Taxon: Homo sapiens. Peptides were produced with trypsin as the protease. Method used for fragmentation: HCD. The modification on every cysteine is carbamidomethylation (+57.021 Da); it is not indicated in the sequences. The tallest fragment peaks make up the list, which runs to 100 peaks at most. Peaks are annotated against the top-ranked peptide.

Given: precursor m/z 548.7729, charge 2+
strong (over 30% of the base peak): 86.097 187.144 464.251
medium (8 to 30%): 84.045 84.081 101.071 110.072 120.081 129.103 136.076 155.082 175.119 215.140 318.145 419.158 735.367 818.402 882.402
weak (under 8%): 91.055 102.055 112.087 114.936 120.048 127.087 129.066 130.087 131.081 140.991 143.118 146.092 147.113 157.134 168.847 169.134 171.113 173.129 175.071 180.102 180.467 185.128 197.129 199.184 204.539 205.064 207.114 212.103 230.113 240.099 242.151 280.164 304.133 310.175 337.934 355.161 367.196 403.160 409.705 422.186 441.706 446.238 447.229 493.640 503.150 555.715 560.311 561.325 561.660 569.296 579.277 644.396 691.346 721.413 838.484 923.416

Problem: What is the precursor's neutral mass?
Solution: 1095.531 Da [(m/z − 1.00728) × 2].

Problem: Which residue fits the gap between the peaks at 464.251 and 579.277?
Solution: The observed gap, 115.026, agrees with the residue mass of aspartate (D), 115.027.

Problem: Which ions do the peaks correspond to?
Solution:
  147.113 y1 +K
  310.175 y2 +Y
  367.196 y3 +G
  464.251 y4 +P
  579.277 y5 +D
  735.367 y7 +GV
  882.402 y8 +M[+15.9949]
  441.706 y8(2+)
  215.140 b2 +TL
  129.103 y1-H2O
  130.087 y1-NH3
  446.238 y4-H2O
  447.229 y4-NH3
  818.402 y8-CH4SO
  409.705 y8-CH4SO(2+)
  197.129 b2-H2O
  569.296 b6-CH4SO
  187.144 a2
  127.087 int(PG-CO)
  155.082 int(PG)
  205.064 int(M[+15.9949]G)
  304.133 int(M[+15.9949]GV)
  318.145 int(LM[+15.9949]G)
  419.158 int(M[+15.9949]GVD)
  84.081 K-NH3 immonium
  86.097 L/I immonium
  136.076 Y immonium

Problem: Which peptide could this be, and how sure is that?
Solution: TLM[+15.9949]GVDPGYK (0.99)

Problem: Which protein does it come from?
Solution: S1 RNA-binding domain-containing protein 1 (SRBD1, Q8N5C6), residues 538 to 547.

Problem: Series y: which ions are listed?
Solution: y1, y2, y3, y4, y5, y7 and y8.